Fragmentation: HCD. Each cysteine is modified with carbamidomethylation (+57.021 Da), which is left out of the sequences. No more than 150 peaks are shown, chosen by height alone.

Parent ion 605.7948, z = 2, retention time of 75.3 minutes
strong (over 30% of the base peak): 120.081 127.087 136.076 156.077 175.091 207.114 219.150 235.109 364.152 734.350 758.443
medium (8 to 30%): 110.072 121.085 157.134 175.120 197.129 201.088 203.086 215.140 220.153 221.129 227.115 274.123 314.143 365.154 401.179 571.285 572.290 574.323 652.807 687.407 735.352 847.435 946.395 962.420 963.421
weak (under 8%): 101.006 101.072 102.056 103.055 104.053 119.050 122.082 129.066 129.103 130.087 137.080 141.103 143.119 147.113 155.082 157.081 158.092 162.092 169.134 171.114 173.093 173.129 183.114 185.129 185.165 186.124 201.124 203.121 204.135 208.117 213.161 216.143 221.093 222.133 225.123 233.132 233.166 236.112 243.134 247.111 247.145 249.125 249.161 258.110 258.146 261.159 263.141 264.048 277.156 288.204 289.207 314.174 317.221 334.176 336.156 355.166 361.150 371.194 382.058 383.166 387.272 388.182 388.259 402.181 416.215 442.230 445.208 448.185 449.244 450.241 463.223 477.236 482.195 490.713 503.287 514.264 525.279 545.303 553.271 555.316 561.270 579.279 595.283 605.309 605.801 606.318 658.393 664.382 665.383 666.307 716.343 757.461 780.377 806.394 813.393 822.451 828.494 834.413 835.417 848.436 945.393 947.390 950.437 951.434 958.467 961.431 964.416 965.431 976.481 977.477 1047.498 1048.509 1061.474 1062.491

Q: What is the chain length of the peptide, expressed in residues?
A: 11 residues.

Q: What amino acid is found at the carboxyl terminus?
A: H (histidine).

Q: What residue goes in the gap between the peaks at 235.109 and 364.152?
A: Delta = 129.043; match: glutamate (E) (residue mass 129.043).

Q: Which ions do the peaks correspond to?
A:
* 102.06 = Imm-E
* 110.07 = Imm-H
* 136.08 = Imm-Y
* 137.08 = Imm-Y isotope
* 143.12 = internal GI-CO
* 156.08 = y(1)
* 157.08 = y(1) isotope
* 171.11 = internal GI
* 173.09 = internal AE-CO
* 173.13 = internal IS-CO
* 183.11 = internal IS-H2O
* 201.09 = internal AE
* 201.12 = internal IS
* 207.11 = a(2)
* 208.12 = a(2) isotope
* 215.14 = internal EI-CO
* 216.14 = internal EI-CO isotope
* 221.09 = internal YG
* 225.12 = internal EI-H2O
* 227.12 = y(2)
* 235.11 = b(2)
* 236.11 = b(2) isotope
* 243.13 = internal EI
* 249.16 = internal IY-CO
* 258.15 = internal GIS
* 277.16 = internal IY
* 314.14 = y(3)
* 314.17 = internal AEI
* 334.18 = internal IYG
* 336.16 = a(3)
* 364.15 = b(3)
* 365.15 = b(3) isotope
* 383.17 = y(4)-H2O
* 401.18 = y(4)
* 402.18 = y(4) isotope
* 449.24 = a(4)
* 463.22 = internal EIYG
* 477.24 = b(4)
* 514.26 = y(5)
* 553.27 = y(6)-H2O
* 571.29 = y(6)
* 572.29 = y(6) isotope
* 716.34 = y(7)-H2O
* 734.35 = y(7)
* 735.35 = y(7) isotope
* 847.44 = y(8)
* 848.44 = y(8) isotope
* 958.47 = y(9)-H2O
* 976.48 = y(9)
* 977.48 = y(9) isotope

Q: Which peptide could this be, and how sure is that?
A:
1. YAEIYGISSAH, probability 99%

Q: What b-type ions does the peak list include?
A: b2, b3 and b4.